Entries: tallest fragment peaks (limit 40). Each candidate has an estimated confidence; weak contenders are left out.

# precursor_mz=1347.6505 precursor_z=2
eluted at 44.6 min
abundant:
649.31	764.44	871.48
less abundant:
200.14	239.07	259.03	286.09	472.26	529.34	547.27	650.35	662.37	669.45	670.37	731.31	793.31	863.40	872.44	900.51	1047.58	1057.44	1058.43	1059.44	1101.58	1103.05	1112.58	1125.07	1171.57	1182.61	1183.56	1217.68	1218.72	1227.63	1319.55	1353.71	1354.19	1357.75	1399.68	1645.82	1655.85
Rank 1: GM[Oxidation]QVDYLNIGDPVQFGFQPPDNVK
P(correct): 60%
Precursor neutral mass: 2693.286 Da
Annotation: 669.45 [y6] | 547.27 [b5] | 1319.55 [b12] | 1357.75 [y12-H2O] | 529.34 [b5-H2O] | 670.37 [y6 iso1]

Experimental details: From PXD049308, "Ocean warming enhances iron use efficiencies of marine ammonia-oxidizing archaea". Source organism: Nitrosopumilus maritimus SCM1. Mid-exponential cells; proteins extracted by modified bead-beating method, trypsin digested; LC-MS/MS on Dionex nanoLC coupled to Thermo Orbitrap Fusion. Experimental condition: strain: SCM1; material: whole cells; medium: trace metal clean medium with 1 mM ammonia. Digestion protease: trypsin. Note that the instrument was Orbitrap Fusion. Fragment m/z values are accurate only to about 0.5.